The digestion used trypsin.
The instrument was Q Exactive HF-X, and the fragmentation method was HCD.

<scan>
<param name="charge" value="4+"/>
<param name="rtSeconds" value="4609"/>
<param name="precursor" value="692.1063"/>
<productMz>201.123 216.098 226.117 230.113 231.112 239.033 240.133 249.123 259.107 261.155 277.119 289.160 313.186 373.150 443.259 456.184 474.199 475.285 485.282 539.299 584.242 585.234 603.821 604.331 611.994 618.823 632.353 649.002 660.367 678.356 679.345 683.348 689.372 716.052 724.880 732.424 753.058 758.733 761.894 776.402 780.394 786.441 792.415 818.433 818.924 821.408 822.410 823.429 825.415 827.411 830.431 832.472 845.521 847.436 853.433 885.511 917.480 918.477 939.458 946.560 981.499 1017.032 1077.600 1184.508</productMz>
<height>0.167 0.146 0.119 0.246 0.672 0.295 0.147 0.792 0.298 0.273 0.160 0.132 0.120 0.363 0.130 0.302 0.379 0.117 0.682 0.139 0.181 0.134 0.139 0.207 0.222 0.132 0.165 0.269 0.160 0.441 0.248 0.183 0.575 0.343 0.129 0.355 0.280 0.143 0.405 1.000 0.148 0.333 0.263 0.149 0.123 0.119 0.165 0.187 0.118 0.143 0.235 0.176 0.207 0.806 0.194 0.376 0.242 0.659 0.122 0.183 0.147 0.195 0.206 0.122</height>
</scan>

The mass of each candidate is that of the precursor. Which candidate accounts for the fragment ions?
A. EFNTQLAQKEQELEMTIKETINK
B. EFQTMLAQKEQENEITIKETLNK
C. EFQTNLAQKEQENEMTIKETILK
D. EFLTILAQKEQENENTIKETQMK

EFNTQLAQKEQELEMTIKETINK, listed as A. Tally of matched b and y ions: 23 for A, 9 for B, 11 for C and 3 for D.

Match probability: 99%
Peaks accounted for: 249.123: a2; 259.107: b2-H2O; 261.155: y2; 277.119: b2; 313.186: int. QLA; 373.150: b3-H2O; 474.199: b4-H2O; 475.285: y4; 539.299: y9(2+); 603.821: y10(2+); 604.331: y5; 611.994: y15(3+); 660.367: y11(2+); 678.356: y17(3+); 716.052: y18(3+); 724.880: y12(2+); 732.424: y6; 758.733: y19(3+); 780.394: b13(2+); 792.415: y20(3+); 830.431: y21(3+); 845.521: y7; 853.433: y14(2+); 917.480: y15(2+); 946.560: y8; 981.499: y16(2+); 1017.032: y17(2+); 1077.600: y9